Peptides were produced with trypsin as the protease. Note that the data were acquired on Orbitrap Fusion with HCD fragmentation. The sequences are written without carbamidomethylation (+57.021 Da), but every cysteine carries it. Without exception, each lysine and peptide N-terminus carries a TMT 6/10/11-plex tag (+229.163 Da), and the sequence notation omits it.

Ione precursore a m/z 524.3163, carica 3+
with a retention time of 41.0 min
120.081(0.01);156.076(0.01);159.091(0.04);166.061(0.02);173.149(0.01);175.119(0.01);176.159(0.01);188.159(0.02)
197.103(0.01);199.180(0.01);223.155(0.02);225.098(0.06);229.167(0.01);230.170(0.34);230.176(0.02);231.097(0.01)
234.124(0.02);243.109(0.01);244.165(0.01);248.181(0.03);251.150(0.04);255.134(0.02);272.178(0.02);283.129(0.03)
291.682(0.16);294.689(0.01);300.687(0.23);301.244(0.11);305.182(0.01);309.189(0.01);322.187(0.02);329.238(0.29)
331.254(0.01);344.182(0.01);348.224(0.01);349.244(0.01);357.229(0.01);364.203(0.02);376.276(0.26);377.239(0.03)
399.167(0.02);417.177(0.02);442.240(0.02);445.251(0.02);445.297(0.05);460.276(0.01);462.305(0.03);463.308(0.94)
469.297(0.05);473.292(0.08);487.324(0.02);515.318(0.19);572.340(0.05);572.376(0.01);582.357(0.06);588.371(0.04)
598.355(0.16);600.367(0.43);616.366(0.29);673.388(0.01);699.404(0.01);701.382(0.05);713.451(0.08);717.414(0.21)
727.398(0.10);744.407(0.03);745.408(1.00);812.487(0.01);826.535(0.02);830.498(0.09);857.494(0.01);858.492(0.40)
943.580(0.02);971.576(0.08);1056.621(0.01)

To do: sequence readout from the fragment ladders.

Converting the precursor at m/z 524.3163 (3+) to neutral mass gives 1569.927 Da.

y ladder from the C-terminus, baseline water + proton = 19.018:
y1 376.276: +357.258 = K(+229.16)
y2 463.308: +87.032 = S
y3 600.367: +137.059 = H
y4 713.451: +113.084 = L/I
y5 826.535: +113.084 = L/I
y7 1056.621: +230.086 = maybe E + T; order not shown
The whole peptide (MH+) lies 514.31 above the last y ion, matching maybe E + R, or V + W, after taking off the terminal +229.16; order not shown

b ions, from the N-terminus, starting at a proton (1.007):
b1 329.238: +328.231 = V with the terminal +229.16
b2 515.318: +186.080 = W
b3 616.366: +101.048 = T
b4 745.408: +129.042 = E
b5 858.492: +113.084 = L/I
b6 971.576: +113.084 = L/I
Beyond the last b ion, up to the whole peptide (MH+, less water): 581.35 = a gap, not read here

It matches VWTELIHSK, which is 1569.928 Da by calculation. Telling L from I takes more than these masses.

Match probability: 99%
Assignments:
159.091  W immonium
197.103  internal HS-CO
223.155  y2-H2O++
225.098  internal HS
230.170  intact tag
231.097  internal TE
251.150  internal IH
291.682  y3-H2O++
300.687  y3++
301.244  a1
329.238  b1
344.182  internal TEL
348.224  y4-H2O++
357.229  y4++
376.276  y1
399.167  internal WTE-H2O
417.177  internal WTE
445.297  y2-H2O
463.308  y2
487.324  a2
515.318  b2
582.357  y3-H2O
588.371  a3
598.355  b3-H2O
600.367  y3
616.366  b3
713.451  y4
717.414  a4
727.398  b4-H2O
745.408  b4
826.535  y5
830.498  a5
858.492  b5
943.580  a6
971.576  b6
1056.621  y7